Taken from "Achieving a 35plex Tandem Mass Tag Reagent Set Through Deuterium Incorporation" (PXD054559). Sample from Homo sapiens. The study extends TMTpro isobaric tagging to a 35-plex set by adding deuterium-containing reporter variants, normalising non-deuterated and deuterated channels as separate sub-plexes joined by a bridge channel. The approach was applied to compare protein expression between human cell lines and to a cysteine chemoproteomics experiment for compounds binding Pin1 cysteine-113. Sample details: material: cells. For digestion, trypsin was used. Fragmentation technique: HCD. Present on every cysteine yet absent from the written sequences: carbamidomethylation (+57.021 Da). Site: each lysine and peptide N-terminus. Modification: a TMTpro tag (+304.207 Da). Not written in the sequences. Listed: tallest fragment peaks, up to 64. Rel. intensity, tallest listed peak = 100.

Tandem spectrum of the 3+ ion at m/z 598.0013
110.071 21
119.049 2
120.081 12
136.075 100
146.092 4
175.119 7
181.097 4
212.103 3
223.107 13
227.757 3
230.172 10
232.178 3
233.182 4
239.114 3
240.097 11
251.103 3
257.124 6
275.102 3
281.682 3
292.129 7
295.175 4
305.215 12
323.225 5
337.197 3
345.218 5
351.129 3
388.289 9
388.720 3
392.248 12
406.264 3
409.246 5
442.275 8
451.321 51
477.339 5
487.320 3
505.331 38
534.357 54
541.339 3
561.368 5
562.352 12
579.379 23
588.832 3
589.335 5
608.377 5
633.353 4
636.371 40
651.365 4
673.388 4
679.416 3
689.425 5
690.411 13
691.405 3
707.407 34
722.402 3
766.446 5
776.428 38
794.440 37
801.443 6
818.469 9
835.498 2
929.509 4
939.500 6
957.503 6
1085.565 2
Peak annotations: 451.321 (y1); 579.379 (y2); 835.498 (y4); 392.248 (b1); 505.331 (b2); 636.371 (b3); 707.407 (b4); 794.440 (b5); 957.503 (b6); 1085.565 (b7); 561.368 (y2-18); 562.352 (y2-17); 281.682 (y2-17^2); 689.425 (y3-18); 690.411 (y3-17); 818.469 (y4-17); 487.320 (b2-18); 776.428 (b5-18); 939.500 (b6-18); 477.339 (a2); 608.377 (a3); 679.416 (a4); 766.446 (a5); 929.509 (a6); 223.107 (internal-SY-28); 251.103 (internal-SY); 257.124 (internal-QQ); 292.129 (internal-YQ); 136.075 (imm Y); 305.215 (intact tag)
Putative IDs:
1) SIMASYQQQK - confident, 99%
Chemical formula: C66[13C]14H132N16[15N]4O23S
Theoretical neutral mass: 1790.9846 Da
Mass error: -1.4 ppm
Matched intensity: 69%
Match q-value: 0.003
Source protein: Elongator complex protein 1 (ELP1, O95163)
Taxon: Homo sapiens
Precursor neutral mass: 1790.982 Da
Termini: one end was not made by the enzyme
Residues whose order the peaks leave open: none